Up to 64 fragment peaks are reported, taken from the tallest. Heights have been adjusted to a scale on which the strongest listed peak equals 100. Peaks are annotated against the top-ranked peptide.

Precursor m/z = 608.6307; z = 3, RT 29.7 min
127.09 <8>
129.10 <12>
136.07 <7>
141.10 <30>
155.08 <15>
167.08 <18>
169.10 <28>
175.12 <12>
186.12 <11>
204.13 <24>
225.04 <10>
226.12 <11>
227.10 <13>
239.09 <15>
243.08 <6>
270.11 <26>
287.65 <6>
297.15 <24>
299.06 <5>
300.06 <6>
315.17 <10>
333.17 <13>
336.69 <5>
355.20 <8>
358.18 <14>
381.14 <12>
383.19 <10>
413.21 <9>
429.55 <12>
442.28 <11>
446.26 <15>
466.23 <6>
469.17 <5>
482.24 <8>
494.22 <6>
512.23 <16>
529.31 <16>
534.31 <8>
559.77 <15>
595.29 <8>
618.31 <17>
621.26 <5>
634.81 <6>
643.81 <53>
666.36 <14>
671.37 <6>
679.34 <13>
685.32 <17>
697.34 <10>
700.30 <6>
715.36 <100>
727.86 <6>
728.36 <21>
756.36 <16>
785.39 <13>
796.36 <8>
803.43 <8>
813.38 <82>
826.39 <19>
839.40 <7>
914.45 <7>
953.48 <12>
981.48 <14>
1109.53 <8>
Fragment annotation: 127.09 is internal GP-CO, 129.10 is y1-H2O, 141.10 is internal PA-CO, 155.08 is internal GP, 169.10 is internal PA, 186.12 is y2-H2O, 204.13 is y2, 226.12 is internal QP, 270.11 is internal PGD, 297.15 is internal PAQ, 315.17 is y3-H2O, 333.17 is y3, 358.18 is y7++, 383.19 is internal PGDL, 413.21 is y8-H2O++, 446.26 is y4, 482.24 is b4-H2O, 512.23 is internal PGDLE, 595.29 is b12-NH3++, 618.31 is y6, 685.32 is b6, 697.34 is y7-H2O, 715.36 is y7, 728.36 is a7, 756.36 is b7, 785.39 is a8, 796.36 is b8-NH3, 813.38 is b8, 826.39 is y8-NH3, 839.40 is b17++, 914.45 is y9, 953.48 is a10, 981.48 is b10, 1109.53 is b11
First choice: LDRDGQAGPAQPGDLEGK (confidence 99%)
Mods: none; Monoisotopic mass: 1822.8810 Da; Matched intensity: 67%; Backbone bonds with an ion: 11 of 17; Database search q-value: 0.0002; Protein: Cytochrome c-type biogenesis protein H Ig-like domain-containing protein (NITMOv2_1744, A0A0K2GBB5); Organism: Nitrospira moscoviensis

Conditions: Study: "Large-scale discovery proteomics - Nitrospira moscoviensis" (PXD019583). Species sampled: Nitrospira moscoviensis. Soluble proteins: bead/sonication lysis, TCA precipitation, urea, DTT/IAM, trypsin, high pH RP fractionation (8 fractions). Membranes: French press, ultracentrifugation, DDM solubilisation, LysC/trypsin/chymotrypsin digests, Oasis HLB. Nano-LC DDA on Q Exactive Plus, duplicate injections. Experimental condition: run type: fraction series; strain: M-1; genome: NZ_CP011801.1; material: cells; medium: NOB mineral salts medium with nitrite; setting: membrane bioreactor, steady state; extract: soluble protein fraction, high pH reversed-phase fractionated; fraction: high pH fraction 2. The digest was prepared with trypsin.